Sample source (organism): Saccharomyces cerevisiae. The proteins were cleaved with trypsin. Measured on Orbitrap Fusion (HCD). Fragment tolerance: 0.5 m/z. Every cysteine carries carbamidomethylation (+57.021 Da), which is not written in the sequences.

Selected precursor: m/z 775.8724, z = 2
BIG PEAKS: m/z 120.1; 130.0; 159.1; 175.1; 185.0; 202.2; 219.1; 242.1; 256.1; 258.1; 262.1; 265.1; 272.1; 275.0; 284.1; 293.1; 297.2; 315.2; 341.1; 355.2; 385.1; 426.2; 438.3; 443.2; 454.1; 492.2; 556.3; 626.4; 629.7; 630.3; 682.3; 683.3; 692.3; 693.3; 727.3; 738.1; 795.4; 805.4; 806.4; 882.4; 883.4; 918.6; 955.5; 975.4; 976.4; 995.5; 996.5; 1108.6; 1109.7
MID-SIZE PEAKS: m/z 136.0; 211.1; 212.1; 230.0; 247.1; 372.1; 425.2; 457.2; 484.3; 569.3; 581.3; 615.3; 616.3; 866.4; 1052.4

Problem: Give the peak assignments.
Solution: y1-NH3 at 130.0; immonium Y at 136.0; immonium W at 159.1; y2 at 262.1; a2 at 265.1; b2-H2O at 275.0; b2 at 293.1; b3-H2O at 372.1; y4 at 492.2; y10++ at 581.3; b5-H2O at 615.3; y11++ at 629.7; y6 at 692.3; y7 at 805.4; y7 M+1 at 806.4; y8 at 918.6; y9 at 975.4; y9 M+1 at 976.4

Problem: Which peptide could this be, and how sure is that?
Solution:
- EYPWGIISIDDDK - 99%

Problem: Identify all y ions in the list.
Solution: y2, y4, y6, y7, y8, y9, y10 and y11.